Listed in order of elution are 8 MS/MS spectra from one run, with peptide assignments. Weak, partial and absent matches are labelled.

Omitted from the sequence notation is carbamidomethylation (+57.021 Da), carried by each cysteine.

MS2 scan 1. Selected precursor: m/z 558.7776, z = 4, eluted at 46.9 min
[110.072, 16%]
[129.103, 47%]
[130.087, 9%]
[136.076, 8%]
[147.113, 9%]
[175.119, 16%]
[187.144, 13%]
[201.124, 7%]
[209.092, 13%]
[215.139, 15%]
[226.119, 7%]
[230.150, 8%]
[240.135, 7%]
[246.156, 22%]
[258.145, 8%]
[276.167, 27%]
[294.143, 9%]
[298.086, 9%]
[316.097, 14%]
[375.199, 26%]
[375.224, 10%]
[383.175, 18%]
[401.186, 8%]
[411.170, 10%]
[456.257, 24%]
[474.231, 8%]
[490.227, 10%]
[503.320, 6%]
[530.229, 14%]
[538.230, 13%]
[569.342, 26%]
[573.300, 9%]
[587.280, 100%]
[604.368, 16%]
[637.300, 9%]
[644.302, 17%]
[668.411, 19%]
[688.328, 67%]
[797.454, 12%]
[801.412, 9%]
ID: NKEDQYEHLDAADVTKVEK
ID confidence: toss-up
Next best: n/a
Assignments: y1 at 147.113 | y3 at 375.224 | y4 at 503.320 | y5 at 604.368 | y1-H2O at 129.103 | y1-NH3 at 130.087 | y2-H2O at 258.145 | b2-NH3 at 226.119 | Imm-H at 110.072 | Imm-Y at 136.076
Likely co-fragmented peptide: IRADIVENQVM(ox)DTR, charge 3, m/z 559.29; its peaks: y1 at 175.119 | y2 at 276.167 | b4 at 456.257 | y4 at 538.230 | b5 at 569.342 | y5 at 637.300 | b6 at 668.411 | b7 at 797.454

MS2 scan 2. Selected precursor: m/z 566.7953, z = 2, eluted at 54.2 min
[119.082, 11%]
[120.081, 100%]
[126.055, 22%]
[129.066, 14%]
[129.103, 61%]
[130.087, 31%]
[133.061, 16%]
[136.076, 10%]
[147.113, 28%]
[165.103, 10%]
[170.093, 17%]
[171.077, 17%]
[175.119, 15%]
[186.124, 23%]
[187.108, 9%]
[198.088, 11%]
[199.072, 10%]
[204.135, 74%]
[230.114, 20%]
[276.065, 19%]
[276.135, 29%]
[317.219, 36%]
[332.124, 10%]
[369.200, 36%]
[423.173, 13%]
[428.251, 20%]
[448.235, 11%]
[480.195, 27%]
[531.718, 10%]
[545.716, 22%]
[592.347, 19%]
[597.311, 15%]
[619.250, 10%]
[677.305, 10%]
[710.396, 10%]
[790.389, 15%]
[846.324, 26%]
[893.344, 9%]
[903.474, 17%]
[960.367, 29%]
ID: TQILNDCLR
ID confidence: very likely
Next best: n/a
Assignments: y1 at 175.119 | y3 at 448.235 | y5 at 677.305 | y6 at 790.389 | y7 at 903.474 | b2 at 230.114

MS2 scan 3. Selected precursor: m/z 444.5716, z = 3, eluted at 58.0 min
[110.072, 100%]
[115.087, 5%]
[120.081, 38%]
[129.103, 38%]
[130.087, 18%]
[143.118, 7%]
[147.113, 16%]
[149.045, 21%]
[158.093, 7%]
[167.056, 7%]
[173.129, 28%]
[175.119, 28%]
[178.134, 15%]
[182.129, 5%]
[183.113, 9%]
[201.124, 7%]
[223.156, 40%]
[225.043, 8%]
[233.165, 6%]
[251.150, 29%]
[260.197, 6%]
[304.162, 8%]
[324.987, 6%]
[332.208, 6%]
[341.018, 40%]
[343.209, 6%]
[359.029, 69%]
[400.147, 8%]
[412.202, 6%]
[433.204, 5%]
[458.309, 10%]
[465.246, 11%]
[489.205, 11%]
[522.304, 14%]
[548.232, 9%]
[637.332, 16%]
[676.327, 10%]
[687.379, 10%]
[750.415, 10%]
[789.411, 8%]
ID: QVMALLKDEER
ID confidence: very likely
Next best: n/a
Assignments: y1 at 175.119 | y2 at 304.162 | y3 at 433.204 | y4 at 548.232 | y5 at 676.327 | y6 at 789.411 | y1-NH3 at 158.093 | b4-H2O at 412.202

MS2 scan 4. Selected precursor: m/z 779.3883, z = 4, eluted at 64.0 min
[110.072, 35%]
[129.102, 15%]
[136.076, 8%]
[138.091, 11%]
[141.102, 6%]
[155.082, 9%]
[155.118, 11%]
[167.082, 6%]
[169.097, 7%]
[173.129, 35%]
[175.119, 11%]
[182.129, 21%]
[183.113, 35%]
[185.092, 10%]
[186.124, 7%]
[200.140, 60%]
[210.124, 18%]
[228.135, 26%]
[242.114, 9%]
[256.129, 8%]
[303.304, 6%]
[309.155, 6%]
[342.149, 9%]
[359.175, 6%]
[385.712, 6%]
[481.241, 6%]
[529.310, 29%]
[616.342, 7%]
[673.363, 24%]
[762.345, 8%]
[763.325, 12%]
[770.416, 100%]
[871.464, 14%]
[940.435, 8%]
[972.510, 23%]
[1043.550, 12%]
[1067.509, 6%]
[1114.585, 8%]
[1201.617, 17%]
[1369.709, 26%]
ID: QVMGPSGPGFHGNVVSGHPASAATTPGSPSLGR
ID confidence: very likely
Next best: n/a
Assignments: y1 at 175.119 | y5 at 529.310 | y6 at 616.342 | y7 at 673.363 | y8 at 770.416 | y8^2 at 385.712 | y9 at 871.464 | y10 at 972.510 | y11 at 1043.550 | y12 at 1114.585 | y13 at 1201.617 | y15 at 1369.709 | b2 at 228.135 | b3 at 359.175 | b2-H2O at 210.124 | b3-NH3 at 342.149 | b10-H2O at 940.435 | a2 at 200.140 | internal PA-CO at 141.102 | internal GP at 155.082 | internal PS-H2O at 167.082 | internal PA at 169.097 | internal PS at 185.092 | internal GPS at 242.114 | internal PAS at 256.129 | Imm-H at 110.072

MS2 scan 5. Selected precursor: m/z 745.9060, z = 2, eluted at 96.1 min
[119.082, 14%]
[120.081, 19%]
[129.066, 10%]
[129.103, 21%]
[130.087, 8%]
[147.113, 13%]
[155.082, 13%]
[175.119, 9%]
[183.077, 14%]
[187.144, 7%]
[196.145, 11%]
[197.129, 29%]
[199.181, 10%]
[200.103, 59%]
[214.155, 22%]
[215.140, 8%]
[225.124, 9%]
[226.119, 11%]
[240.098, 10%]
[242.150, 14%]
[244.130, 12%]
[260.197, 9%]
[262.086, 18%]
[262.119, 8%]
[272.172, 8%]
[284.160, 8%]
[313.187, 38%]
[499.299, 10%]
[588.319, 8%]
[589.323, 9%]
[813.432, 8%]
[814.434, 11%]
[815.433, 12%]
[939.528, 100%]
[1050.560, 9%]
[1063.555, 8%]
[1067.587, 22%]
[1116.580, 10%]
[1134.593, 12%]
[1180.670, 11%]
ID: AATLAQELEKFNR
ID confidence: very likely
Next best: n/a
Assignments: y1 at 175.119 | y8 at 1063.555 | y9 at 1134.593 | b3 at 244.130 | y9-H2O at 1116.580 | b3-H2O at 226.119 | Imm-F at 120.081

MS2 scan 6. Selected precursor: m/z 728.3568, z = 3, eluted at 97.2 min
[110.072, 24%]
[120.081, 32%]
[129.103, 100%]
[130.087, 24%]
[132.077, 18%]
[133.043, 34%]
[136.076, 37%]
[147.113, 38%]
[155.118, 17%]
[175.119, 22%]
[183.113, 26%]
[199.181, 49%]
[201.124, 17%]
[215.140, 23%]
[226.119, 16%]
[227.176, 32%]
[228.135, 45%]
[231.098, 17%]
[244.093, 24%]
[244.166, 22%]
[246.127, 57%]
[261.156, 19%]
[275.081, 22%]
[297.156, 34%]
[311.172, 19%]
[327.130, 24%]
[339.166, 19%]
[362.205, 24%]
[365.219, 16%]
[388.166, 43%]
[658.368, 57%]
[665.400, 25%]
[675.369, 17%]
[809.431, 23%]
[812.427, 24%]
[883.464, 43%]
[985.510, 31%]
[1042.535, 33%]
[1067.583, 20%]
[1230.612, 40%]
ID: LNCIEDEGGQAIAHALETNK
ID confidence: near certain
Next best: n/a
Assignments: y1 at 147.113 | y2 at 261.156 | y3 at 362.205 | y4^2 at 246.127 | y6 at 675.369 | y7 at 812.427 | y8 at 883.464 | y10 at 1067.583 | b2 at 228.135 | b3 at 388.166 | y1-H2O at 129.103 | y1-NH3 at 130.087 | internal EGG at 244.093 | Imm-H at 110.072 | Imm-C(cam) at 133.043

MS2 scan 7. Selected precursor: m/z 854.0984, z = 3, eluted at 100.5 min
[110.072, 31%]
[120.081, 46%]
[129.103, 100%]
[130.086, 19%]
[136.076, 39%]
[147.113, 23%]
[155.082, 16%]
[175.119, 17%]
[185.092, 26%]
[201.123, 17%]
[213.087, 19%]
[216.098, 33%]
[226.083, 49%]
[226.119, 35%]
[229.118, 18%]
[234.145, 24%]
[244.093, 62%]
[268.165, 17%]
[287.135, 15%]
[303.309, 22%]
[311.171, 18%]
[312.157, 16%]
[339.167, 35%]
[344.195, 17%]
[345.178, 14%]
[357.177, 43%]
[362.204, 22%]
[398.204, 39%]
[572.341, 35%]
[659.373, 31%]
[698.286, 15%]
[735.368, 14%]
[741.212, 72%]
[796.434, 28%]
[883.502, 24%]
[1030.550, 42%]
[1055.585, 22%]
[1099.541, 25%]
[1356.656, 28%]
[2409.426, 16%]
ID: ENLLDKFGSVTPDGQYHSPIQSK
ID confidence: very likely
Next best: n/a
Assignments: y1 at 147.113 | y2 at 234.145 | y3 at 362.204 | y5 at 572.341 | y6 at 659.373 | y7 at 796.434 | y12 at 1356.656 | y20^3 at 735.368 | b2 at 244.093 | b3 at 357.177 | y1-H2O at 129.103 | y1-NH3 at 130.086 | y3-H2O at 344.195 | y3-NH3 at 345.178 | b2-H2O at 226.083 | b3-H2O at 339.167 | a2 at 216.098 | internal SP at 185.092 | internal VT at 201.123 | internal PD at 213.087 | internal LD at 229.118 | internal PDGQYH at 698.286 | Imm-H at 110.072 | Imm-F at 120.081 | Imm-Y at 136.076

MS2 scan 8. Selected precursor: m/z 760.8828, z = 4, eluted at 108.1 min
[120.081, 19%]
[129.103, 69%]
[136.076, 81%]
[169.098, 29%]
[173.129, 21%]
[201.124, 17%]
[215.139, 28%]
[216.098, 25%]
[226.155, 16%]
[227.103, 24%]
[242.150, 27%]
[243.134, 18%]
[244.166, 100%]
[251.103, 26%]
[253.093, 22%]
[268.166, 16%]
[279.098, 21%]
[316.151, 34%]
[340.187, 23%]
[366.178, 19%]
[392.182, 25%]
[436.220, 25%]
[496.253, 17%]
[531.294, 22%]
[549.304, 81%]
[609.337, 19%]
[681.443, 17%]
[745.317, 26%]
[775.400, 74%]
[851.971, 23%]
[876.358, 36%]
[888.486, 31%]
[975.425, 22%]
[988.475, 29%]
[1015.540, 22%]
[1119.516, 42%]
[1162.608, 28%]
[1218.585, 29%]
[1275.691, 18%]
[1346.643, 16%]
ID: SGYKIPELSQSLDYIQVMTYDLHDPK
ID confidence: very likely
Next best: n/a
Assignments: y2 at 244.166 | y4 at 496.253 | y5 at 609.337 | y8 at 988.475 | y9 at 1119.516 | y10 at 1218.585 | y11 at 1346.643 | b4 at 436.220 | b5 at 549.304 | b7 at 775.400 | b8 at 888.486 | y1-H2O at 129.103 | y2-H2O at 226.155 | b5-H2O at 531.294 | internal LS-CO at 173.129 | internal LS at 201.124 | internal SQ at 216.098 | internal PE at 227.103 | internal IQ at 242.150 | internal DY-CO at 251.103 | internal HD at 253.093 | internal DY at 279.098 | internal SLD at 316.151 | internal IPE at 340.187 | internal DLH at 366.178 | internal LDY at 392.182 | Imm-Y at 136.076
Likely co-fragmented peptide: ELAPAVSVLQLFCSSPKPALR, charge 3, m/z 761.76; its peaks: b2 at 243.134 | y6 at 681.443 | y9 at 1015.540 | y10 at 1162.608 | y11 at 1275.691

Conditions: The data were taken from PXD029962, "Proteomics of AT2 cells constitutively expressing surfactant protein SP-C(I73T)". The sample derives from Mus musculus. Experimental condition: strain: C57BL/6J; material: isolated lung alveolar type 2 cells; genotype: wild type (WT/CreERT). Digested with trypsin. The peptide ions were fragmented by HCD; the mass spectrometer was Q Exactive HF.